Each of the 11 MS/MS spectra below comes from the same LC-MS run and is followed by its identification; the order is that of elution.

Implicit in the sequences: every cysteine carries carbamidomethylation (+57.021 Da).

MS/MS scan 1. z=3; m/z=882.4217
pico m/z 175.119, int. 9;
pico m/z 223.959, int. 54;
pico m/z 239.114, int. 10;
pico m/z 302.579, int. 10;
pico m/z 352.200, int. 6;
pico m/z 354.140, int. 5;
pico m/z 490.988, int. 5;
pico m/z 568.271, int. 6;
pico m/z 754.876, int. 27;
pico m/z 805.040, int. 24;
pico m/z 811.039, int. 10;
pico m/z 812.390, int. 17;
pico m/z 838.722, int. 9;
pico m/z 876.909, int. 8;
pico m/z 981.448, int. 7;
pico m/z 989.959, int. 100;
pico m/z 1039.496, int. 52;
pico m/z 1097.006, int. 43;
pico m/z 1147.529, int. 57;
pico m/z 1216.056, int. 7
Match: LTHTDVPEEDRYGNATVVENTER
Match probability: 0.90
Monoisotopic mass: 2644.2365 Da
Annotated peaks: {"y1": 175.119, "y13²⁺": 754.876, "y14²⁺": 812.390, "y15²⁺": 876.909, "y17²⁺": 989.959, "y18²⁺": 1039.496, "y19²⁺": 1097.006, "y20²⁺": 1147.529, "y21²⁺": 1216.056, "y21³⁺": 811.039, "b3": 352.200, "b5": 568.271, "y17-NH3²⁺": 981.448, "int(TH)": 239.114, "int(HTD)": 354.140}

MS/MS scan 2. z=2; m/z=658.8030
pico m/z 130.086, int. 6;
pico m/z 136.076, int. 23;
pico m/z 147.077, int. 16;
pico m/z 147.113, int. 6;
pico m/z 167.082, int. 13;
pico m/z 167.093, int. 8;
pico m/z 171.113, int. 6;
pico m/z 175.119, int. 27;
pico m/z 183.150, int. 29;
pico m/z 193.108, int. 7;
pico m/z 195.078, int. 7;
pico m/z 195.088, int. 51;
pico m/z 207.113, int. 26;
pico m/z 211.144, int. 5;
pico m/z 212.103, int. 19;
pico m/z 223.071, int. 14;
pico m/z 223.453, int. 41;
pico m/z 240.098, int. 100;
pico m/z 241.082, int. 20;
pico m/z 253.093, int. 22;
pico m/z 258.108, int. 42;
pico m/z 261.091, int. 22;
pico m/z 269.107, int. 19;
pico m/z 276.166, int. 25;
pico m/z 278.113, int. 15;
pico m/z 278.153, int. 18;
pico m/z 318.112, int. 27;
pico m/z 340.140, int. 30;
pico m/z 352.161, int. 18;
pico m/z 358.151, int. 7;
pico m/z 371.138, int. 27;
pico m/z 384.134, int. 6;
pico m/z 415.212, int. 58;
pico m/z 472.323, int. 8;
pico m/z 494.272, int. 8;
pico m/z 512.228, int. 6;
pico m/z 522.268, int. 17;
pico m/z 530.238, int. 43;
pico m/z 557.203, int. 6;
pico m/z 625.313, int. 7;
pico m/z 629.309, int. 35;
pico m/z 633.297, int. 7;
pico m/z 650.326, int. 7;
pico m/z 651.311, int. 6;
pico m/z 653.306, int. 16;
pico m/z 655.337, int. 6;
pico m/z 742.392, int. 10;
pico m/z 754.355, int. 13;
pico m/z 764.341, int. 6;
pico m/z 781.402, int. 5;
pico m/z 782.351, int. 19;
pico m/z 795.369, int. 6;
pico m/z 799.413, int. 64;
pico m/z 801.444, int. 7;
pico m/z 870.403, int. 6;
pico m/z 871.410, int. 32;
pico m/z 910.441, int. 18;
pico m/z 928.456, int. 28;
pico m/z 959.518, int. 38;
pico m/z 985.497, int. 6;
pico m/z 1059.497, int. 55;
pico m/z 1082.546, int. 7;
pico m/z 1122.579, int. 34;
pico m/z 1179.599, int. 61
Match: EQMEGLVDHMK
Match probability: 0.99
Monoisotopic mass: 1315.5901 Da
Annotated peaks: {"y1": 147.113, "y2": 278.153, "y3": 415.212, "y4": 530.238, "y5": 629.309, "y6": 742.392, "y7": 799.413, "y8": 928.456, "y9": 1059.497, "b2": 258.108, "y1-NH3": 130.086, "y4-H2O": 512.228, "y7-H2O": 781.402, "y8-H2O": 910.441, "b2-H2O": 240.098, "b2-NH3": 241.082, "b3-H2O": 371.138, "b5-H2O": 557.203, "int(GL)": 171.113, "int(DH)": 253.093, "int(ME)": 261.091, "int(HM)": 269.107, "int(MEG)": 318.112, "int(VDH)": 352.161, "int(DHM)": 384.134}

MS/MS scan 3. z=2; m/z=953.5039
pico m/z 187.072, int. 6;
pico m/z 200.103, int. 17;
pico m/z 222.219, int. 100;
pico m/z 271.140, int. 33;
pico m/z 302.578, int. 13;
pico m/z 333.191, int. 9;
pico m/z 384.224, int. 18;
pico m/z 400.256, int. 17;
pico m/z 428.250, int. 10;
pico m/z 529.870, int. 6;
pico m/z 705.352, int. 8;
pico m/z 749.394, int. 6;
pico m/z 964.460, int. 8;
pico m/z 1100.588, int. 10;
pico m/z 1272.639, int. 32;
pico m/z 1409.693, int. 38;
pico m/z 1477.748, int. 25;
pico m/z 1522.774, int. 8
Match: AQALIHGDLHTGSVMVTR
Match probability: 0.90
Monoisotopic mass: 1904.9891 Da
Annotated peaks: {"y7": 749.394, "y10": 1100.588, "y12": 1272.639, "y13": 1409.693, "y13²⁺": 705.352, "y14": 1522.774, "b2": 200.103, "b3": 271.140, "b4": 384.224}

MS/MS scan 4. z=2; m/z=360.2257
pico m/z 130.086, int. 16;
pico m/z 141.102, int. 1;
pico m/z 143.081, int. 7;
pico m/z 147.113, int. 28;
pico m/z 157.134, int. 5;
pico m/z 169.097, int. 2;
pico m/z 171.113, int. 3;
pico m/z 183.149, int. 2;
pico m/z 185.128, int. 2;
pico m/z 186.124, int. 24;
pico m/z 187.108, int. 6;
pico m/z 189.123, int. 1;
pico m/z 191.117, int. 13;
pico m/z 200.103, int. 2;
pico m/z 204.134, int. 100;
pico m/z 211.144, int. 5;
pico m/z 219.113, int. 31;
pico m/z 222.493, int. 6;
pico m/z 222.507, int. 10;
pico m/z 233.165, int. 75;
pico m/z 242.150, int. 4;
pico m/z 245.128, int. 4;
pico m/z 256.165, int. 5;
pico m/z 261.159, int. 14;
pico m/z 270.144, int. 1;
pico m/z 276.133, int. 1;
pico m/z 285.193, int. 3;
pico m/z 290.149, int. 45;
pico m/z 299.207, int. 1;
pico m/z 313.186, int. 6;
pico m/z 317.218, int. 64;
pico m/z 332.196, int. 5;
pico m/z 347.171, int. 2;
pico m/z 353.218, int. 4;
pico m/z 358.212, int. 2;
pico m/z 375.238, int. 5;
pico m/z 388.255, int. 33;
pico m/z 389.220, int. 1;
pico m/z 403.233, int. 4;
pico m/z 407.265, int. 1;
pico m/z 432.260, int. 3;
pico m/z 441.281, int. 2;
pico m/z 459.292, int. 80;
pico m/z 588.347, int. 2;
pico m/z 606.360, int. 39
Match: LFAALGK
Match probability: 0.99
Monoisotopic mass: 718.4378 Da
Annotated peaks: {"y1": 147.113, "y2": 204.134, "y3": 317.218, "y4": 388.255, "y5": 459.292, "y6": 606.360, "b2": 261.159, "b3": 332.196, "b4": 403.233, "y1-NH3": 130.086, "y2-H2O": 186.124, "y2-NH3": 187.108, "y3-H2O": 299.207, "a2": 233.165, "a4": 375.238, "int(AA)": 143.081, "int(AL-CO)": 157.134, "int(LG)": 171.113, "int(AL)": 185.128, "int(FA-CO)": 191.117, "int(FA)": 219.113, "int(ALG)": 242.150, "int(AAL)": 256.165, "int(FAA)": 290.149, "int(AALG)": 313.186}

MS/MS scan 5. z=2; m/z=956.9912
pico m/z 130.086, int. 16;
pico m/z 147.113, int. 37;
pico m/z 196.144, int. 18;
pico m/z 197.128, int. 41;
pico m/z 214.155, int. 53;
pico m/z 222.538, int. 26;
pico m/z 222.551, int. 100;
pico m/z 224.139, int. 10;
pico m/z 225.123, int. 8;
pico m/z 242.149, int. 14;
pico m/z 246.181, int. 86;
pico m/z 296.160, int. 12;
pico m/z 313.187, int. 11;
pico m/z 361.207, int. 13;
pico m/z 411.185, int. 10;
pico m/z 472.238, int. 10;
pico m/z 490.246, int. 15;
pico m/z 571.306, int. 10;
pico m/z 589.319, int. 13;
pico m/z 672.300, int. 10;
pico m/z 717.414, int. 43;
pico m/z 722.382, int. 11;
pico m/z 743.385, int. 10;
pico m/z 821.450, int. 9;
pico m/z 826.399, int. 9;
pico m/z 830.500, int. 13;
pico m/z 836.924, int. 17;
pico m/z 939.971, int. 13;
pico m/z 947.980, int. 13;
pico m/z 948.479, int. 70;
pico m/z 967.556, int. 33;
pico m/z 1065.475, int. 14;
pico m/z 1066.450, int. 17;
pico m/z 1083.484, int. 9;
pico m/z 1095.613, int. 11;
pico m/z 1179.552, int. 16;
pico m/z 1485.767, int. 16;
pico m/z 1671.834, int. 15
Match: QLADFDQQHIKVEDVK
Match probability: 0.99
Monoisotopic mass: 1911.9690 Da
Annotated peaks: {"y1": 147.113, "y2": 246.181, "y3": 361.207, "y4": 490.246, "y5": 589.319, "y6": 717.414, "y7": 830.500, "y8": 967.556, "y9": 1095.613, "y12": 1485.767, "y12²⁺": 743.385, "y14": 1671.834, "b2": 242.149, "b3": 313.187, "b9": 1083.484, "y1-NH3": 130.086, "y4-H2O": 472.238, "y5-H2O": 571.306, "b2-H2O": 224.139, "b2-NH3": 225.123, "b3-NH3": 296.160, "b4-NH3": 411.185, "b6-H2O": 672.300, "b9-H2O": 1065.475, "b9-NH3": 1066.450, "a2": 214.155, "prec-H2O²⁺": 947.980, "prec-NH3²⁺": 948.479}

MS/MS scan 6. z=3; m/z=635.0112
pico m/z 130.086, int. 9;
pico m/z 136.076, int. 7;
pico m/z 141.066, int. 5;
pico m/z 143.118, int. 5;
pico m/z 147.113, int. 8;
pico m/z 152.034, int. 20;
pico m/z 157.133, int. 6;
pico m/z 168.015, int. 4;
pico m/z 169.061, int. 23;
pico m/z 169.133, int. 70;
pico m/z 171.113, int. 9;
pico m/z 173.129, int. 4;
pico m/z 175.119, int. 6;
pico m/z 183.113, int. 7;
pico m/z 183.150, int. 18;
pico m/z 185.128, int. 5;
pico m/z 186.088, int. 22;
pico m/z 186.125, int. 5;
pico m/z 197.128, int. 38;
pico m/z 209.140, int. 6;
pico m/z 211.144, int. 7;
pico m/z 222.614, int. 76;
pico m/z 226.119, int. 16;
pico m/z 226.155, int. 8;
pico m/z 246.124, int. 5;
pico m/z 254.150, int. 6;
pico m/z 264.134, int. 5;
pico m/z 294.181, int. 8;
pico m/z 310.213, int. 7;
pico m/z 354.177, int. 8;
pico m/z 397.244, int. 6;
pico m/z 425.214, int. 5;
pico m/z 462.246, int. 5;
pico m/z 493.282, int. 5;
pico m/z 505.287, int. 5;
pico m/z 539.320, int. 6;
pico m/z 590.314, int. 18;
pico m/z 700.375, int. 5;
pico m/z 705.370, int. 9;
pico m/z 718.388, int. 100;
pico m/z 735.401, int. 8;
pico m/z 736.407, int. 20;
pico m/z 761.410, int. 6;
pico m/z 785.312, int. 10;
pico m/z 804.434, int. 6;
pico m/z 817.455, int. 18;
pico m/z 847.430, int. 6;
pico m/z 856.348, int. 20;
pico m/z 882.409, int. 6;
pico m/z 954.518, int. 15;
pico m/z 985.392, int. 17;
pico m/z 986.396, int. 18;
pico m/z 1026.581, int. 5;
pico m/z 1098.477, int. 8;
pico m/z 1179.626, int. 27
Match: GQPVLSAAPQHVPQQAFK
Match probability: 0.99
Monoisotopic mass: 1902.0112 Da
Annotated peaks: {"y1": 147.113, "y2": 294.181, "y3²⁺": 183.113, "y4": 493.282, "y6": 718.388, "y7": 817.455, "y8": 954.518, "y10": 1179.626, "y10²⁺": 590.314, "y14²⁺": 761.410, "b2": 186.088, "y1-NH3": 130.086, "b2-NH3": 169.061, "b9-NH3": 804.434, "int(PVL)": 310.213, "int(PQQ)": 354.177, "int(PVLS)": 397.244, "int(PQQA)": 425.214, "int(PQHV)": 462.246, "int(PVLSAA)": 539.320}

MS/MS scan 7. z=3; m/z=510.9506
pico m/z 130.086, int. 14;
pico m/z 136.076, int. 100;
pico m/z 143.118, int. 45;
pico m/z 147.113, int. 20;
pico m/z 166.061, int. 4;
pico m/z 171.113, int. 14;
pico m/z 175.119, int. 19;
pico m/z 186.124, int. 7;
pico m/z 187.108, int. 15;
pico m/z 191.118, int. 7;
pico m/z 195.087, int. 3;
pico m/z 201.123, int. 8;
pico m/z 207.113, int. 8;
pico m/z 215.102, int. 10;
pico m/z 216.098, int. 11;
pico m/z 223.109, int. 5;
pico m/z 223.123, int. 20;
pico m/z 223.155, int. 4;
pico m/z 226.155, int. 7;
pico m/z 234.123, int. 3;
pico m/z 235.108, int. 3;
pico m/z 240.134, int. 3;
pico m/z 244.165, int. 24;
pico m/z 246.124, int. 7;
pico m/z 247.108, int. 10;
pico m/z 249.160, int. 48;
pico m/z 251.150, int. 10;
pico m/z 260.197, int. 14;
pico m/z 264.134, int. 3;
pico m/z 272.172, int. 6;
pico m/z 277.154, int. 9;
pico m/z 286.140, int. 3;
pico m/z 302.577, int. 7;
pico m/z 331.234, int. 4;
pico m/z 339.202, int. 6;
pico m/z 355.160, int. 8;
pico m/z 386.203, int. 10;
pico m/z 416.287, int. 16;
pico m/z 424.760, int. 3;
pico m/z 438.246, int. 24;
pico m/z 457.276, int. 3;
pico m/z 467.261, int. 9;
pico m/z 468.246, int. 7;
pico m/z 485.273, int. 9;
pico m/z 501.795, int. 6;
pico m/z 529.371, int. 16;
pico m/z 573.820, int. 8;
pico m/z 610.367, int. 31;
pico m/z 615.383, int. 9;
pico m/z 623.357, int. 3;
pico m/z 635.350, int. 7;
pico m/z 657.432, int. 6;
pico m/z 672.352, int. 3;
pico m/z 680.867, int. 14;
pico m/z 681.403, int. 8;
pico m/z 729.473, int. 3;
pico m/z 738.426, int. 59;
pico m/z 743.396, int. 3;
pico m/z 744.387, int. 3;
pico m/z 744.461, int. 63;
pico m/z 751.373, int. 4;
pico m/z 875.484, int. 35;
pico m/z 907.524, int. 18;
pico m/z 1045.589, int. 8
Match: AVDVTGLHGAPLQPR
Match probability: 0.99
Monoisotopic mass: 1529.8314 Da
Annotated peaks: {"y1": 175.119, "y2": 272.172, "y5": 610.367, "y6": 681.403, "y7": 738.426, "y8": 875.484, "y8²⁺": 438.246, "y10": 1045.589, "y11²⁺": 573.820, "y12²⁺": 623.357, "y13²⁺": 680.867, "b2": 171.113, "b3": 286.140, "y13-NH3²⁺": 672.352, "b5-H2O": 468.246, "a2": 143.118, "int(PLQ)": 339.202}

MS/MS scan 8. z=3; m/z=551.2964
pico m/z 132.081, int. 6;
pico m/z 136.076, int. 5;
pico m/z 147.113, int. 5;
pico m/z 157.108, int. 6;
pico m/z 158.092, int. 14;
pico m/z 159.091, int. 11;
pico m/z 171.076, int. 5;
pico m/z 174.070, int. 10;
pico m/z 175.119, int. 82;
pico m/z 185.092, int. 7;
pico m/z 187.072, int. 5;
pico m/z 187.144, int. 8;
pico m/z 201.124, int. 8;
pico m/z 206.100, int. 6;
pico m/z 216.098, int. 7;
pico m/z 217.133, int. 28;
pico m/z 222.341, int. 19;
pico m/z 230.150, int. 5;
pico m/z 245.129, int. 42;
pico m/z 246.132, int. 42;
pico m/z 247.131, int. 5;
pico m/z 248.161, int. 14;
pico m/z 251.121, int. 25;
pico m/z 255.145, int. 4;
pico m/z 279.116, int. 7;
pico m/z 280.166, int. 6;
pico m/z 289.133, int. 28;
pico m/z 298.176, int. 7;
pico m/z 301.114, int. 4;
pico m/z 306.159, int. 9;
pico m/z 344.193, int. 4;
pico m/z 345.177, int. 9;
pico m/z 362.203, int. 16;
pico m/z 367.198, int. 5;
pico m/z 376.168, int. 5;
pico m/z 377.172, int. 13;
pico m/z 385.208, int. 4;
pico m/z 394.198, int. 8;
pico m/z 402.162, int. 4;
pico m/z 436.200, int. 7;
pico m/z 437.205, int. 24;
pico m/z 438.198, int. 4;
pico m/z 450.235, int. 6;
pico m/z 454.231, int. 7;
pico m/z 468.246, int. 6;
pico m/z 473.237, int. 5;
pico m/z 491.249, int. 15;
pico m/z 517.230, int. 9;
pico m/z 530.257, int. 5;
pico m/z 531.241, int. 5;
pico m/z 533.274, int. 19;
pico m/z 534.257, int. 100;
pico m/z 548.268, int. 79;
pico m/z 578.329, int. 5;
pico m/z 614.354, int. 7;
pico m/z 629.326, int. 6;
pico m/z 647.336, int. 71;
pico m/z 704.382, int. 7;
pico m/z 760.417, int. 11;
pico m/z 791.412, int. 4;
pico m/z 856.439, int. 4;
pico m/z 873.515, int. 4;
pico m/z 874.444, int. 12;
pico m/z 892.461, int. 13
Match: MFKPSLSTIVGENTK
Match probability: 0.99
Monoisotopic mass: 1650.8651 Da
Annotated peaks: {"y1": 147.113, "y2": 248.161, "y3": 362.203, "y4": 491.249, "y5": 548.268, "y6": 647.336, "y7": 760.417, "b2": 279.116, "b6": 704.382, "b7": 791.412, "b8": 892.461, "y2-H2O": 230.150, "y3-H2O": 344.193, "y3-NH3": 345.177, "y4-H2O": 473.237, "y5-H2O": 530.257, "y5-NH3": 531.241, "y6-H2O": 629.326, "b8-H2O": 874.444, "a2": 251.121, "int(PSL-H2O)": 280.166, "int(PSL)": 298.176, "int(GEN)": 301.114, "int(PSLS)": 385.208, "int(GENT)": 402.162}

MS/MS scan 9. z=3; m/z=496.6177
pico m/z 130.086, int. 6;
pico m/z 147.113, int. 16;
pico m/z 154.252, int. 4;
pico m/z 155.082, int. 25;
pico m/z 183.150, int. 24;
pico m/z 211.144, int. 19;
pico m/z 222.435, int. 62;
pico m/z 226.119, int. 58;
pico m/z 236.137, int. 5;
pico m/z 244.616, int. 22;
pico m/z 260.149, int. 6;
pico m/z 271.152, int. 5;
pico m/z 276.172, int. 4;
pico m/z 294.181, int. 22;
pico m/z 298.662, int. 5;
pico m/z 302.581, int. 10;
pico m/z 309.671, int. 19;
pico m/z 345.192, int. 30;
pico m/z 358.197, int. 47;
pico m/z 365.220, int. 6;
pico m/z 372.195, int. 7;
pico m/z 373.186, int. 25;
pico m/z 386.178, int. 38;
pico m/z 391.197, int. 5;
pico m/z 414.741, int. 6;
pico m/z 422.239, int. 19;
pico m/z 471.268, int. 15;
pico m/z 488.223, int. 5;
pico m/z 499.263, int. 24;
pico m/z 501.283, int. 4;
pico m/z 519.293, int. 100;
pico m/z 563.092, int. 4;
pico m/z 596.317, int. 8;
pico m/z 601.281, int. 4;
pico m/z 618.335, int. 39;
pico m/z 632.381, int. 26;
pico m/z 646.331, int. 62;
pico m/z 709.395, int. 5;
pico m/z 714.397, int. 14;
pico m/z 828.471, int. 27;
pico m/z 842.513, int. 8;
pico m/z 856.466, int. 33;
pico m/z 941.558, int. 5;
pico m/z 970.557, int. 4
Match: GGRDLFPLLPGAFK
Match probability: 0.99
Monoisotopic mass: 1486.8296 Da
Annotated peaks: {"y1": 147.113, "y2": 294.181, "y3": 365.220, "y4": 422.239, "y5": 519.293, "y5²⁺": 260.149, "y6": 632.381, "y8": 842.513, "b3": 271.152, "b4": 386.178, "b5": 499.263, "b6": 646.331, "b7²⁺": 372.195, "b8": 856.466, "y1-NH3": 130.086, "y2-H2O": 276.172, "a5": 471.268, "a6": 618.335, "a8": 828.471, "int(PG)": 155.082, "int(PL-CO)": 183.150, "int(PL)": 211.144, "int(PGA)": 226.119, "int(PGAF)": 373.186}

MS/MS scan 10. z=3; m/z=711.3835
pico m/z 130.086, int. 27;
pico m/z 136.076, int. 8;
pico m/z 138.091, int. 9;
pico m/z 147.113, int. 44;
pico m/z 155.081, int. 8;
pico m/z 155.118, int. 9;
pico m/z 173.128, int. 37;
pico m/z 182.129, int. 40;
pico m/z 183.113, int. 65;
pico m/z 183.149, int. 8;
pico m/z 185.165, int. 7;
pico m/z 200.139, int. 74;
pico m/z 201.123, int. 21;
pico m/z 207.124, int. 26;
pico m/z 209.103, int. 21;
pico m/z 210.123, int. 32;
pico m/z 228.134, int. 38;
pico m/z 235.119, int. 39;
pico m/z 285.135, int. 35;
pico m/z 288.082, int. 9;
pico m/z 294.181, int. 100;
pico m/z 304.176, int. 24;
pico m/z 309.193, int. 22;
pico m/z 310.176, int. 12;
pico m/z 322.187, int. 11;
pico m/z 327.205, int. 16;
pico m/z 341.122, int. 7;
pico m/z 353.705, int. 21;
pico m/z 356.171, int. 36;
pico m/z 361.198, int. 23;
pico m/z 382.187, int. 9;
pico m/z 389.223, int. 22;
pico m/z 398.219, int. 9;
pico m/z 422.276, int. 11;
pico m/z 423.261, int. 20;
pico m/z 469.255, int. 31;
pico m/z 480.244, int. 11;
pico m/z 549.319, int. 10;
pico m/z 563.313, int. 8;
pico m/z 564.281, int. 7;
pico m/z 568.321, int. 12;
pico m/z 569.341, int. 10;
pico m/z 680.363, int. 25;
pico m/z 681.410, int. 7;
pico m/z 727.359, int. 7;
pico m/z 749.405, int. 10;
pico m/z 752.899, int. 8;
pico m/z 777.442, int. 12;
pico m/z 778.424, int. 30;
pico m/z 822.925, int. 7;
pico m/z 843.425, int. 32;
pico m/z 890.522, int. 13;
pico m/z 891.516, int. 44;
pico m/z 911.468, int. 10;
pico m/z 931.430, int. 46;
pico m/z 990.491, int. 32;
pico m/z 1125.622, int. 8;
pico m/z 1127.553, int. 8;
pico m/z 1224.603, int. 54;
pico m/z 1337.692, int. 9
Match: QVVLFHALPHFYSLADFK
Match probability: 0.99
Monoisotopic mass: 2131.1255 Da
Annotated peaks: {"y1": 147.113, "y2": 294.181, "y4": 480.244, "y6": 680.363, "y7": 843.425, "y8": 990.491, "y9": 1127.553, "y9²⁺": 564.281, "y10": 1224.603, "y11": 1337.692, "b2": 228.134, "b3": 327.205, "y1-NH3": 130.086, "b2-H2O": 210.123, "b3-H2O": 309.193, "b3-NH3": 310.176, "b4-H2O": 422.276, "b4-NH3": 423.261, "b5-H2O": 569.341, "b6-H2O²⁺": 353.705, "b7-H2O": 777.442, "b7-NH3": 778.424, "b7-H2O²⁺": 389.223, "b8-H2O": 890.522, "b8-NH3": 891.516, "b10-NH3": 1125.622, "b10-NH3²⁺": 563.313, "b16-NH3²⁺": 911.468, "a2": 200.139, "int(SL-CO)": 173.128, "int(SL-H2O)": 183.113, "int(SL)": 201.123, "int(PH-CO)": 207.124, "int(HA)": 209.103, "int(PH)": 235.119, "int(FH)": 285.135, "int(HAL)": 322.187, "int(FHA)": 356.171, "int(PHF)": 382.187, "int(LFH)": 398.219, "int(LFHA)": 469.255, "imm. Y": 136.076}

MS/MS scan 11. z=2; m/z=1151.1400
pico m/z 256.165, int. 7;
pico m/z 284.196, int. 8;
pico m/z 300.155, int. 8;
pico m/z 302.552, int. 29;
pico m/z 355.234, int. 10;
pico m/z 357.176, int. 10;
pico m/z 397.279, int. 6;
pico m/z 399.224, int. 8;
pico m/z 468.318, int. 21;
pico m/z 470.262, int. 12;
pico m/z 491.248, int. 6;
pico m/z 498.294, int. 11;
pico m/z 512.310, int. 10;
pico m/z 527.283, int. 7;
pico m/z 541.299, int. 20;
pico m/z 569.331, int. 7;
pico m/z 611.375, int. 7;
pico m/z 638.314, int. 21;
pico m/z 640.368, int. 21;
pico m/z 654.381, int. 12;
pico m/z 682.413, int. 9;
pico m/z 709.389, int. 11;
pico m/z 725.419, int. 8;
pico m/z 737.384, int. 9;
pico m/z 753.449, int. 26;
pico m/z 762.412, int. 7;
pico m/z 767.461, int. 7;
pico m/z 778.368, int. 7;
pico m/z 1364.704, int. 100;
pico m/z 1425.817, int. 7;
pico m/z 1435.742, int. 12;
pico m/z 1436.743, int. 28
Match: LVIADVAALAPGTGTLTVFTNEK
Match probability: 0.90
Monoisotopic mass: 2300.2628 Da
Annotated peaks: {"y4": 491.248, "y5": 638.314, "y6": 737.384, "y13": 1364.704, "y14": 1435.742, "b4": 397.279, "b5": 512.310, "b6": 611.375, "b7": 682.413, "b8": 753.449, "int(AAL)": 256.165, "int(VIA)": 284.196, "int(IAD)": 300.155, "int(VAAL)": 355.234, "int(ADVA)": 357.176, "int(VIAD)": 399.224, "int(PGTGTL)": 527.283}

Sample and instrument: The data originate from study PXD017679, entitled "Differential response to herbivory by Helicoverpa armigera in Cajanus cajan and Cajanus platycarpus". Biological source: Cajanus cajan. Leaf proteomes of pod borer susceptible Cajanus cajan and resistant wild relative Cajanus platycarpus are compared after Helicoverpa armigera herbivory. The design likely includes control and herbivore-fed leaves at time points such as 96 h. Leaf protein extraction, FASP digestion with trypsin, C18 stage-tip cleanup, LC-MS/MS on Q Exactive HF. Sample details: material: leaf. The digest was prepared with trypsin. These spectra were measured on Q Exactive HF.